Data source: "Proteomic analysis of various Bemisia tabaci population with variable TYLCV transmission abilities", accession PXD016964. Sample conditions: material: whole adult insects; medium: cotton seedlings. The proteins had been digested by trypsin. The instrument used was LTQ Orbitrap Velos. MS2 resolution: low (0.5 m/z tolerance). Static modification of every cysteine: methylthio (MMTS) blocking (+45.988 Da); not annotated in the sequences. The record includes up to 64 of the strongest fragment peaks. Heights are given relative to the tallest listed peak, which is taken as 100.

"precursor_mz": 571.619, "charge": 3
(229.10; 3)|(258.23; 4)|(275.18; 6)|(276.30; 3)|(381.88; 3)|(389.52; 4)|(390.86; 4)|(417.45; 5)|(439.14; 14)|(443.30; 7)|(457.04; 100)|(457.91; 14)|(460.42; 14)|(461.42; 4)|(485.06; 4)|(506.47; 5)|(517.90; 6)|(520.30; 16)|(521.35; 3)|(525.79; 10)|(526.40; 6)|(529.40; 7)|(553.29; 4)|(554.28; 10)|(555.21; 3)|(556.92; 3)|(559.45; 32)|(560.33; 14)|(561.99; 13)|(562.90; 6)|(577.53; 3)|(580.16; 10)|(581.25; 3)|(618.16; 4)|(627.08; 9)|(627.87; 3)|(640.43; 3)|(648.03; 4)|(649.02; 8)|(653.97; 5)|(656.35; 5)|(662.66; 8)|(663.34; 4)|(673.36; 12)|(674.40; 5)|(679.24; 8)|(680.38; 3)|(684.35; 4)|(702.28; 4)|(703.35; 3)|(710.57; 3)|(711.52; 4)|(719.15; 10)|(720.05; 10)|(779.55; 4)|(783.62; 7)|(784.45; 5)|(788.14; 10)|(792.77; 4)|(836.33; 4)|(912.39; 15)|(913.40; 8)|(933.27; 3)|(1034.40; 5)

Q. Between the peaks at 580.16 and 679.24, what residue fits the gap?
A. The peaks are 99.08 apart, matching valine (V) with residue mass 99.07.

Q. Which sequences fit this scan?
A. HHAAYVTN[-17.0265]YNVALEK 85%; else none of these 15%

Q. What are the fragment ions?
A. {"275.18": "b2", "390.86": "b7^2", "439.14": "b8^2", "460.42": "y4", "461.42": "y4 M+1", "517.90": "y9^2", "559.45": "y5", "560.33": "y5 M+1", "580.16": "b5", "581.25": "b5 M+1", "627.08": "b11^2", "649.02": "y11^2", "656.35": "y6-NH3", "662.66": "b12^2", "673.36": "y6", "674.40": "y6 M+1", "679.24": "b6", "680.38": "b6 M+1", "684.35": "y12^2", "720.05": "y13^2", "788.14": "y14^2", "836.33": "y7", "1034.40": "y9"}

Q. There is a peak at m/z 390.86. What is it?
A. m/z 390.86 = b7^2; the first 7 residues (HHAAYVT), charge 2+.

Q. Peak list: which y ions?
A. y4, y5, y6, y7, y9, y11, y12, y13 and y14.

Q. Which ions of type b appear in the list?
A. b2, b5, b6, b7, b8, b11 and b12.